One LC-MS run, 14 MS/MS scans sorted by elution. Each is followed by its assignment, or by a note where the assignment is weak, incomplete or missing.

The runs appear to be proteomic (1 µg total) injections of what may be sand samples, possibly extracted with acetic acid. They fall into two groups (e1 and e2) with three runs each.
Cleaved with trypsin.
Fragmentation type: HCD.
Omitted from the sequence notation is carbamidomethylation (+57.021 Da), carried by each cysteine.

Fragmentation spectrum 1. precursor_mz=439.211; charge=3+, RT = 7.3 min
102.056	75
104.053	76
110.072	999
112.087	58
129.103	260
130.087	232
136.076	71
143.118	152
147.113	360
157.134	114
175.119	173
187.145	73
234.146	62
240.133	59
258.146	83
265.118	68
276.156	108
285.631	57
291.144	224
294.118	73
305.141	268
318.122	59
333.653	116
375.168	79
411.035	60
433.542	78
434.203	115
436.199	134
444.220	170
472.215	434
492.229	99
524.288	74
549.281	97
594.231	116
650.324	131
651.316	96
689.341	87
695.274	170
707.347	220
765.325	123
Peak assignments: 102.056 (Imm-E); 110.072 (Imm-H); 112.087 (Imm-R-NH3); 175.119 (y1); 305.141 (b5^2); 318.122 (y2-NH3); 333.653 (b6^2); 375.168 (b7-H2O^2); 433.542 (precursor-NH3^3); 436.199 (y3); 444.220 (a4); 472.215 (b4); 549.281 (y4); 650.324 (y5); 689.341 (y6-H2O); 707.347 (y6)
Possible identities: {"RGEEHGTITCR": 0.99}
Modifications: only the fixed ones
Calculated monoisotopic mass: 1314.6099 Da
Cleavages seen: 6 of 10
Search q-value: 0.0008

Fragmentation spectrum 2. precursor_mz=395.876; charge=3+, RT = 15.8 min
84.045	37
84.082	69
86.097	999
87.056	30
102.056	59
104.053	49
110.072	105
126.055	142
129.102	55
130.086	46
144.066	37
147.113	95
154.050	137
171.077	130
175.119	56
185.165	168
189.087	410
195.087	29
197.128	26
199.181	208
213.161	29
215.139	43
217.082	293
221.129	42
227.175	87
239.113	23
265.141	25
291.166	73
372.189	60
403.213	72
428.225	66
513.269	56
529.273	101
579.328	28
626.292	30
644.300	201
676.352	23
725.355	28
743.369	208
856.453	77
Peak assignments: 84.045 (Imm-E-H2O); 84.082 (Imm-K-NH3); 86.097 (Imm-L/I); 102.056 (Imm-E); 110.072 (Imm-H); 129.102 (y1-H2O); 130.086 (y1-NH3); 147.113 (y1); 185.165 (int(LV-CO)); 189.087 (a2); 195.087 (int(HG)); 199.181 (int(IL-CO)); 213.161 (int(LV)); 217.082 (b2); 227.175 (int(IL)); 239.113 (int(TH)); 265.141 (y5^2); 291.166 (y3); 372.189 (y7^2); 428.225 (y4); 529.273 (y5); 626.292 (y6-H2O); 644.300 (y6); 725.355 (y7-H2O); 743.369 (y7); 856.453 (y8)
Possible identities: {"SEILVDTHGSK": 0.99}
Modifications: none
Calculated monoisotopic mass: 1184.6037 Da
Cleavages seen: 8 of 10
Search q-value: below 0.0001

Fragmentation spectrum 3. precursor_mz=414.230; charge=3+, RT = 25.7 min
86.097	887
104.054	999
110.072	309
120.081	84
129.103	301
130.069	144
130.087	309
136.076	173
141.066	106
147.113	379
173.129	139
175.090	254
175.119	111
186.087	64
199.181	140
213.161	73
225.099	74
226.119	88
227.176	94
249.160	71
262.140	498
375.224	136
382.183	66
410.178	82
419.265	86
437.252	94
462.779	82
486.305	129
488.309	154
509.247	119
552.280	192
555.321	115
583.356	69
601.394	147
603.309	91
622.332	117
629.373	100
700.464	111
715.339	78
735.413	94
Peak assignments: 86.097 (Imm-L/I); 104.054 (Imm-M); 110.072 (Imm-H); 129.103 (y1-H2O); 130.087 (y1-NH3); 147.113 (y1); 175.090 (a2); 186.087 (int(AN)); 199.181 (int(IL-CO)); 213.161 (int(VI)); 225.099 (int(SH)); 227.176 (int(IL)); 262.140 (y2); 375.224 (y3); 410.178 (int(ANSH)); 419.265 (y7^2); 437.252 (int(SHVI)); 462.779 (y8^2); 488.309 (y4); 555.321 (y10^2); 601.394 (y5); 700.464 (y6)
Possible identities: {"MANSHVILIDK": 0.99}
Modifications: none
Calculated monoisotopic mass: 1239.6645 Da
Cleavages seen: 9 of 10
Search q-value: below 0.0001

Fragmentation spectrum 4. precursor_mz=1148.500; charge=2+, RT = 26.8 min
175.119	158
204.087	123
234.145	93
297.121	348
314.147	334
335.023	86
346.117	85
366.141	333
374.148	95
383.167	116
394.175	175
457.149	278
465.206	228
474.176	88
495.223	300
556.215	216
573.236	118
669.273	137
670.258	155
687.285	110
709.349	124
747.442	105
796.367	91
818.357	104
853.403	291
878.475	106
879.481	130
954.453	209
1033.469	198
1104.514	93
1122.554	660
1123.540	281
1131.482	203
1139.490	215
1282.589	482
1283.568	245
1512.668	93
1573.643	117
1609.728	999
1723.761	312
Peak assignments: 234.145 (y2); 297.121 (b3-NH3); 314.147 (b3); 346.117 (int(GQC)); 374.148 (int(CVN)); 394.175 (y3); 457.149 (b4-NH3); 474.176 (b4); 495.223 (y4); 556.215 (b5-NH3); 573.236 (b5); 669.273 (b6-H2O); 670.258 (b6-NH3); 687.285 (b6); 709.349 (y6); 796.367 (y15-H2O^2); 853.403 (y8); 954.453 (y9); 1104.514 (y11-H2O); 1122.554 (y11); 1139.490 (precursor-H2O^2); 1282.589 (y12); 1512.668 (y14); 1609.728 (y15); 1723.761 (y16)
Possible identities: {"QGQCVNPTECPATGSTLTCSK": 0.90}
Modifications: only the fixed ones
Calculated monoisotopic mass: 2294.9930 Da
Cleavages seen: 13 of 20
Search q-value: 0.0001

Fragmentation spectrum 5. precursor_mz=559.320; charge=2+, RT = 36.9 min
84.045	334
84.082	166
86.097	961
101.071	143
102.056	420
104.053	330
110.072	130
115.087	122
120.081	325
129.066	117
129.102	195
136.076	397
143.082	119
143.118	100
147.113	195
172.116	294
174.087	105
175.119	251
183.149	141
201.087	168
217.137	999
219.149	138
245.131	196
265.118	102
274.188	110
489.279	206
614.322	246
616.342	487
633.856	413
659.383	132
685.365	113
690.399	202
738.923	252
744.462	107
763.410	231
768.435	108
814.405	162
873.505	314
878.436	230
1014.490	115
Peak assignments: 84.045 (Imm-E-H2O); 84.082 (Imm-K-NH3); 86.097 (Imm-L/I); 101.071 (Imm-Q); 102.056 (Imm-E); 104.053 (Imm-M); 129.102 (y1-H2O); 147.113 (y1); 217.137 (a2); 245.131 (b2); 744.462 (y7); 873.505 (y8)
Possible identities: {"MIEAQTALLK": 0.90}
Modifications: none
Calculated monoisotopic mass: 1116.6213 Da
Cleavages seen: 3 of 9
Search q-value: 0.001

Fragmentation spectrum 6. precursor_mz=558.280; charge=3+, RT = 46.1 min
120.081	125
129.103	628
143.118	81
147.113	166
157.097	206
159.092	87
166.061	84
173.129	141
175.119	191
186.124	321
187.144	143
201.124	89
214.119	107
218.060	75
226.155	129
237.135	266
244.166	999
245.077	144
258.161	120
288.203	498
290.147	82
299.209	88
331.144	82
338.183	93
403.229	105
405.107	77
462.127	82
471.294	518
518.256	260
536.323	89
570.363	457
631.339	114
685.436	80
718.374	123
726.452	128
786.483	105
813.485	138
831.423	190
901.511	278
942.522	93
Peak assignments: 129.103 (a2); 147.113 (y1); 157.097 (b2); 214.119 (int(VGG)); 218.060 (int(CG)); 226.155 (y2-H2O); 244.166 (y2); 245.077 (int(DE)); 331.144 (int(CGI)); 405.107 (int(DEC)); 462.127 (int(DECG)); 471.294 (y5); 570.363 (y6); 726.452 (y8); 813.485 (y9); 942.522 (y10)
Possible identities: {"GVDECGIESGVVGGIPK": 0.99}
Modifications: only the fixed ones
Calculated monoisotopic mass: 1671.8138 Da
Cleavages seen: 8 of 16
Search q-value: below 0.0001

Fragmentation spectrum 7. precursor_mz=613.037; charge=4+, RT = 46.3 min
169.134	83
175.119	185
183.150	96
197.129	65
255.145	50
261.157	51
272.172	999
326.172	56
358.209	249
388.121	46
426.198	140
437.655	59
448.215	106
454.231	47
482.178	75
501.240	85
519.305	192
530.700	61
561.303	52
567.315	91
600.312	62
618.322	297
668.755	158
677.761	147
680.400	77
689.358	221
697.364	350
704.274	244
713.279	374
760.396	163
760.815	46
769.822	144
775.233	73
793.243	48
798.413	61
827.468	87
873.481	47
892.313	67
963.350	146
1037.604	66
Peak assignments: 169.134 (int(PV-CO)); 175.119 (y1); 197.129 (int(PV)); 255.145 (y2-NH3); 272.172 (y2); 426.198 (int(PVND)); 501.240 (y4); 530.700 (b9-H2O^2); 600.312 (y5); 668.755 (b11-H2O^2); 677.761 (b11^2); 697.364 (y6); 704.274 (b12-H2O^2); 713.279 (b12^2); 760.815 (b13-H2O^2); 769.822 (b13^2); 798.413 (y7)
Possible identities: {"ECNEGDHVHFEALITPVNDPR": 0.90}
Modifications: only the fixed ones
Calculated monoisotopic mass: 2448.1128 Da
Cleavages seen: 9 of 20
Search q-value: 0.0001
Likely also present: CPGCCASVALAAGLSADR, charge 3, m/z 612.61; its peaks: 448.215 (y4); 561.303 (y5); 618.322 (y6); 689.358 (y7); 760.396 (y8); 793.243 (b7); 873.481 (y9); 892.313 (b8); 963.350 (b9)

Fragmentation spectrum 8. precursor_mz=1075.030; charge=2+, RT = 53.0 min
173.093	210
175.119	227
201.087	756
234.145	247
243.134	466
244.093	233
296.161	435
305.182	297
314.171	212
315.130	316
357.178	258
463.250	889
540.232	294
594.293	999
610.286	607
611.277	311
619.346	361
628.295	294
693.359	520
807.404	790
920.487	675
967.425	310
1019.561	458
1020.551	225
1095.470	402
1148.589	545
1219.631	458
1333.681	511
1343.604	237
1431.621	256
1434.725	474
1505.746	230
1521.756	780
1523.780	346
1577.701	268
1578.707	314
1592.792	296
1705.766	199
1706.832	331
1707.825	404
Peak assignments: 173.093 (a2); 201.087 (b2); 234.145 (y2); 243.134 (int(LE)); 244.093 (int(EN)); 296.161 (b3-H2O); 305.182 (y3); 314.171 (b3); 315.130 (int(ENA)); 357.178 (int(LEN)); 463.250 (y5); 540.232 (b5-NH3); 594.293 (y6); 610.286 (b6-H2O); 628.295 (b6); 693.359 (y7); 807.404 (y8); 920.487 (y9); 1019.561 (y10); 1148.589 (y11); 1219.631 (y12); 1333.681 (y13); 1434.725 (y14); 1521.756 (y15); 1592.792 (y16); 1706.832 (y17); 1707.825 (y17+i)
Possible identities: {"EALENASTNAEVLNVMGTASK": 0.99}
Modifications: none
Calculated monoisotopic mass: 2148.0369 Da
Cleavages seen: 17 of 20
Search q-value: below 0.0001

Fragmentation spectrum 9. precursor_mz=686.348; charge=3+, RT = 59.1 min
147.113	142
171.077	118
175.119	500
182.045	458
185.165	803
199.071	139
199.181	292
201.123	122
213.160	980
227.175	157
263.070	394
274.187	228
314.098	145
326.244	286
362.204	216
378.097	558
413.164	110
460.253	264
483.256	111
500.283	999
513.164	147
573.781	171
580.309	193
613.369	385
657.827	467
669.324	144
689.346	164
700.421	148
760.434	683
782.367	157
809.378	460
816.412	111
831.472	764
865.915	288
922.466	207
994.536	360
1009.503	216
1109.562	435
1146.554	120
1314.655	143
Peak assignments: 147.113 (y1); 816.412 (y7)
Possible identities: {"DGVVLATENVGSVLTDDQPK": 0.60, "AAARGPVRSSAGAGGGGGCVADR": 0.15}
Different peptides fit this precursor.
Likely also present: DM(+15.99)DYAFLPIDR, charge 2, m/z 686.32; its peaks: 175.119 (y1); 263.070 (b2); 378.097 (b3); 500.283 (y4); 613.369 (y5); 760.434 (y6); 831.472 (y7); 994.536 (y8); 1109.562 (y9)

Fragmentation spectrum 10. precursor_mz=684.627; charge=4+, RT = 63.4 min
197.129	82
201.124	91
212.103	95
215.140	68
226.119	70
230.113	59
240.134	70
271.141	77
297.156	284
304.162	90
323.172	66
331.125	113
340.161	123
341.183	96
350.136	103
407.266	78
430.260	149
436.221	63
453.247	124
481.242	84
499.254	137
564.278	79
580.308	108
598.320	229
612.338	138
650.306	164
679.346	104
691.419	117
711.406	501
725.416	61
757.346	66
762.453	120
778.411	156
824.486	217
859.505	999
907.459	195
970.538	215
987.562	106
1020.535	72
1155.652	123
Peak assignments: 197.129 (b2); 212.103 (int(NP)); 215.140 (int(IT)); 226.119 (int(QP)); 240.134 (int(PAA)); 271.141 (int(GVN)); 297.156 (int(PAQ)); 331.125 (int(TND)); 340.161 (int(PAGN)); 341.183 (int(PAAT)); 407.266 (y3); 430.260 (y8^2); 453.247 (int(PAGNI)); 499.254 (int(PAATSA)); 580.308 (b7-H2O); 598.320 (b7); 691.419 (y6); 711.406 (b8); 762.453 (y7); 824.486 (b9); 859.505 (y8); 970.538 (y9-NH3); 987.562 (y9); 1155.652 (y11)
Possible identities: {"VPAATSAIITNDGVGVNPAQPAGNIFLK": 0.90}
Modifications: none
Calculated monoisotopic mass: 2734.4654 Da
Cleavages seen: 10 of 27
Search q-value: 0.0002

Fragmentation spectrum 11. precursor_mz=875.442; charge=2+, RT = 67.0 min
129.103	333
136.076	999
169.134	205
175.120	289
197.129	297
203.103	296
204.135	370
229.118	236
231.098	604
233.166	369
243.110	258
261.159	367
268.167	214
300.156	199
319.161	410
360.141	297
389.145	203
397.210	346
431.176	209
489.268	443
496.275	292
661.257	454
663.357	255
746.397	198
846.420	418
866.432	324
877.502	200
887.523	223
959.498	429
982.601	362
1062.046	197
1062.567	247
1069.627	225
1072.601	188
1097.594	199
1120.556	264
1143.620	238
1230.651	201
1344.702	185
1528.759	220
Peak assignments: 129.103 (y1-H2O); 136.076 (Imm-Y); 204.135 (y2); 229.118 (int(LD)); 243.110 (b2); 300.156 (int(ELG)); 319.161 (y3); 389.145 (b3-NH3); 489.268 (y5); 661.257 (b6-NH3); 846.420 (y8); 866.432 (precursor-H2O^2); 959.498 (y9); 1072.601 (y10); 1143.620 (y11); 1344.702 (y13)
Possible identities: {"QNYSNALLDELGIDGK": 0.99}
Modifications: none
Calculated monoisotopic mass: 1748.8581 Da
Cleavages seen: 9 of 15
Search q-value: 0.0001

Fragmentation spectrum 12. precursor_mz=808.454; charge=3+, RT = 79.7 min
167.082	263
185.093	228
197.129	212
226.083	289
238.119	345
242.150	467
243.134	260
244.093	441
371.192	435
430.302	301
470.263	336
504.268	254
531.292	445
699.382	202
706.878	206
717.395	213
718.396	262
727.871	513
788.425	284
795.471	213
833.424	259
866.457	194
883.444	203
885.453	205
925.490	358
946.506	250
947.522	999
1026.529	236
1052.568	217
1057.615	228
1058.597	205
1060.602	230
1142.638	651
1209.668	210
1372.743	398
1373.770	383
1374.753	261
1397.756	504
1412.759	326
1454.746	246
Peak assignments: 243.134 (b2); 371.192 (b3); 470.263 (b4); 504.268 (y4); 699.382 (y13^2); 718.396 (y6); 833.424 (y7); 946.506 (y8); 1142.638 (y10); 1397.756 (y13)
Possible identities: {"IEQVIGSSVIPSAPVLDTIEDLK": 0.90}
Modifications: none
Calculated monoisotopic mass: 2422.3207 Da
Cleavages seen: 9 of 22
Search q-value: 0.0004

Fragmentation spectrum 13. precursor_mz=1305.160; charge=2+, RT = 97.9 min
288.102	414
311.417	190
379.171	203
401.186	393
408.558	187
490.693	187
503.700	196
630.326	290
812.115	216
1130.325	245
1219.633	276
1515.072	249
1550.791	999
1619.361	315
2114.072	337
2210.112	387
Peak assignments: 288.102 (b2); 401.186 (b3); 630.326 (y5); 1219.633 (y10); 1550.791 (y13)
Possible identities: {"(+42.01)-MNIPSLFVDPFSPLLEHPTEQR": 0.60}

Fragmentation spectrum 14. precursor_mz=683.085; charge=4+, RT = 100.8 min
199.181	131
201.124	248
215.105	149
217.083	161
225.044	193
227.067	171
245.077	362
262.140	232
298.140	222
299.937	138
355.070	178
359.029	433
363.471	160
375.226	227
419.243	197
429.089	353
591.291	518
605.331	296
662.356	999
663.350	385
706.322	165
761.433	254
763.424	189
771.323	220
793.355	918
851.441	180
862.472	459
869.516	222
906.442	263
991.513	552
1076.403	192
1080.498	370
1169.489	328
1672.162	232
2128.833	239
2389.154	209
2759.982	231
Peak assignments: 217.083 (a2); 227.067 (b2-H2O); 245.077 (b2); 262.140 (y2); 375.226 (y3); 605.331 (y5); 662.356 (y6); 761.433 (y7); 862.472 (y8); 991.513 (y9)
Possible identities: {"EDVDEESIHCGLQLIETVGVMLDK": 0.90}
Modifications: only the fixed ones
Calculated monoisotopic mass: 2728.2935 Da
Cleavages seen: 8 of 23
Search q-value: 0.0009